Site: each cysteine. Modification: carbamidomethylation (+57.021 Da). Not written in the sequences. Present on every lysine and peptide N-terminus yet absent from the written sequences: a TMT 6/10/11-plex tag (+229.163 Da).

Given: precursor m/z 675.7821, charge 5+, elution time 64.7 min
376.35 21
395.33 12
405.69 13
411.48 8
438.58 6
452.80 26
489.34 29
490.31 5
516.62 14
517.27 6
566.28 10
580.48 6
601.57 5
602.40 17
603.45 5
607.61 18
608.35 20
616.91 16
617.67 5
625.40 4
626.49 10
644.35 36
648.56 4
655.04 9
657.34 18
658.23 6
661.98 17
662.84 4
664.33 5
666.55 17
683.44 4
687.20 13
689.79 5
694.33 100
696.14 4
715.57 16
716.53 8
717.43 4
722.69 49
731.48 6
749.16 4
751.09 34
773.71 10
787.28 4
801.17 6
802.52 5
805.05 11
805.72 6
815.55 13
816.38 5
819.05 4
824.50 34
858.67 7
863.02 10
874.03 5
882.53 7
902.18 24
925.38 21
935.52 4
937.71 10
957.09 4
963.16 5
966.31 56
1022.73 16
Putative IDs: {"SKDDQVTVIGAGVTLHEALAAAELLK with a calcium ion in place of two protons (+37.947 Da) (unlocalised)": "good, 90%"}
From protein: Transketolase (TKT, P29401)
Observed mass: 3373.874 Da
Peak labels: 376.35: y1, 395.33: b3^2+, 452.80: b4^2+, 489.34: y2, 490.31: y2 isotope, 566.28: b6^2+, 602.40: y3, 603.45: y3 isotope, 616.91: b7^2+, 644.35: y17^3+, 657.34: b2-17 or b8-18^2+, 666.55: b8^2+, 694.33: b16^3+, 722.69: b9^2+, 731.48: y4, 773.71: y12^2+ or b18^3+, 802.52: y5, 863.02: y23^3+, 902.18: y15^2+, 925.38: b23^3+, 937.71: y16^2+, 966.31: y17^2+, 1022.73: y18^2+

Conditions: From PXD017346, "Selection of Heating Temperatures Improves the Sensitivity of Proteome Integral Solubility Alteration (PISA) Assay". The material is from Homo sapiens. Sample details: material: cell line lysate. Proteins were digested with trypsin. Spectra were recorded on Orbitrap Fusion using CID fragmentation. The fragment scans are low resolution (about ±0.5 m/z).